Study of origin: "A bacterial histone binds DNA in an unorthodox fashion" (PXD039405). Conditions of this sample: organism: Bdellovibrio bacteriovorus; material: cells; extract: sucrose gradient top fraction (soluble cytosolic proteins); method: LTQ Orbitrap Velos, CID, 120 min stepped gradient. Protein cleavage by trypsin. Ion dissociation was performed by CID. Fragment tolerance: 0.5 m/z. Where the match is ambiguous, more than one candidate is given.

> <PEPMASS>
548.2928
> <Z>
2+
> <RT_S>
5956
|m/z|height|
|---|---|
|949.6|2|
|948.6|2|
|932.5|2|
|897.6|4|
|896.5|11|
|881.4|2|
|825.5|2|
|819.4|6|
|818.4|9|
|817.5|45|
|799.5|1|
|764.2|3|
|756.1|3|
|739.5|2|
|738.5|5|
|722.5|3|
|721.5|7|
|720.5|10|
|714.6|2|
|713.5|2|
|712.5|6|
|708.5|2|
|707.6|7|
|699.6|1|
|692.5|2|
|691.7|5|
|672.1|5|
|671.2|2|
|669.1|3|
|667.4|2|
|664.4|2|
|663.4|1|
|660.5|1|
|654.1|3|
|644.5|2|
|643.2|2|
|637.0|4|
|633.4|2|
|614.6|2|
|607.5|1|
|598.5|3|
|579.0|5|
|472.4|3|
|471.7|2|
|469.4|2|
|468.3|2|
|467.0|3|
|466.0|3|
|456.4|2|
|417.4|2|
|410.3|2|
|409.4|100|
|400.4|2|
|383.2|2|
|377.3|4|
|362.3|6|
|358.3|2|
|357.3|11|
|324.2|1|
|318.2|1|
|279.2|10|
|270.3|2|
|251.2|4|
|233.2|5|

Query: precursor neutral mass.
Applying (m/z − 1.00728) × 2 yields 1094.571 Da.

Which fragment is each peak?
633.4 y5; 720.5 y6 +S; 817.5 y7 +P; 409.4 y7^2; 279.2 b2 +YD; 949.6 b8; 251.2 a2

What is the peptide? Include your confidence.
YDPSLM[Oxidation]LIK (prob. 0.95)